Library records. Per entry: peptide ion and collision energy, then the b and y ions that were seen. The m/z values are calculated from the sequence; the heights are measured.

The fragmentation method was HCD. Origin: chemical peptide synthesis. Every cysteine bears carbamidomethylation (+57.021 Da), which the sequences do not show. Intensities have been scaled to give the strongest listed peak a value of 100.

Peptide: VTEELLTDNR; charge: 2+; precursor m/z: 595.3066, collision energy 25
175.12 (4%) <y1>
201.12 (40%) <b2>
289.16 (23%) <y2>
330.17 (7%) <b3>
366.21 (2%) <y6++>
404.19 (23%) <y3>
459.21 (25%) <b4>
495.25 (9%) <y8++>
505.24 (90%) <y4>
545.77 (17%) <y9++>
572.29 (22%) <b5>
618.32 (100%) <y5>
685.38 (10%) <b6>
731.40 (53%) <y6>
786.42 (2%) <b7>
860.45 (45%) <y7>
989.49 (71%) <y8>
1090.54 (18%) <y9>

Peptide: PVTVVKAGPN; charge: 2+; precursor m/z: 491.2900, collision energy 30
197.13 (50%) <b2>
230.11 (5%) <y2>
298.18 (20%) <b3>
358.17 (6%) <y4>
486.27 (15%) <y5>
585.34 (26%) <y6>
684.40 (18%) <y7>
785.45 (100%) <y8>
884.52 (13%) <y9>

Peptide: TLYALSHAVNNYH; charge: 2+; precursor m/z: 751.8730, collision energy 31
156.08 (100%) <y1>
215.14 (25%) <b2>
319.14 (13%) <y2>
378.20 (20%) <b3>
427.70 (3%) <y7++>
433.18 (4%) <y3>
449.24 (16%) <b4>
471.21 (5%) <y8++>
527.76 (5%) <y9++>
547.23 (13%) <y4>
563.28 (7%) <y10++>
644.81 (16%) <y11++>
646.29 (9%) <y5>
701.35 (4%) <y12++>
717.33 (16%) <y6>
854.39 (15%) <y7>
857.45 (11%) <b8>
941.42 (24%) <y8>
956.52 (8%) <b9>
1054.51 (8%) <y9>
1070.56 (4%) <b10>
1125.54 (8%) <y10>
1184.61 (10%) <b11>
1288.61 (6%) <y11>
1347.67 (10%) <b12>

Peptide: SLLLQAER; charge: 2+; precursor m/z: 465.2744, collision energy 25
175.12 (5%) <y1>
201.12 (67%) <b2>
252.13 (3%) <y4++>
304.16 (4%) <y2>
308.67 (4%) <y5++>
314.21 (40%) <b3>
365.22 (22%) <y6++>
375.20 (19%) <y3>
421.76 (2%) <y7++>
427.29 (5%) <b4>
503.26 (66%) <y4>
616.34 (90%) <y5>
729.43 (100%) <y6>

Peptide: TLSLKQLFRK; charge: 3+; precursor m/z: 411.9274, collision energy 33
147.11 (8%) <y1>
215.14 (13%) <b2>
302.17 (2%) <b3>
303.21 (7%) <y2>
346.22 (7%) <y5++>
392.75 (5%) <b7++>
410.26 (39%) <y6++>
450.28 (25%) <y3>
466.81 (11%) <y7++>
510.32 (53%) <y8++>
563.37 (50%) <y4>
566.86 (11%) <y9++>
691.42 (100%) <y5>
819.52 (38%) <y6>
932.60 (2%) <y7>
1019.64 (1%) <y8>

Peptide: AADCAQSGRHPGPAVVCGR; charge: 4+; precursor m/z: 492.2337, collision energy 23
143.08 (12%) <b2>
232.14 (1%) <y2>
246.12 (3%) <y4++>
258.11 (2%) <b3>
379.70 (7%) <y7++>
392.17 (12%) <y3>
403.51 (1%) <b12+++>
456.74 (15%) <y9++>
459.54 (3%) <b14+++>
491.24 (11%) <y4>
493.25 (2%) <y14+++>
516.93 (3%) <y15+++>
527.73 (6%) <b10++>
570.28 (13%) <y16+++>
590.31 (3%) <y5>
604.76 (6%) <b12++>
608.62 (100%) <y17+++>
631.83 (2%) <y12++>
632.30 (36%) <y18+++>
653.29 (3%) <b13++>
661.35 (2%) <y6>
675.35 (4%) <y13++>
688.81 (15%) <b14++>
738.34 (16%) <b15++>
758.40 (3%) <y7>
774.89 (2%) <y15++>
787.88 (1%) <b16++>

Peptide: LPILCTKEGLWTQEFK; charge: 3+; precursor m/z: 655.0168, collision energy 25
211.14 (33%) <b2>
294.18 (20%) <y2>
324.23 (20%) <b3>
551.28 (13%) <y4>
652.33 (20%) <y5>
656.36 (7%) <b11++>
683.85 (7%) <y11++>
763.87 (47%) <y12++>
820.41 (93%) <y13++>
838.41 (27%) <y6>
876.95 (100%) <y14++>
925.48 (80%) <y15++>
1137.56 (7%) <y9>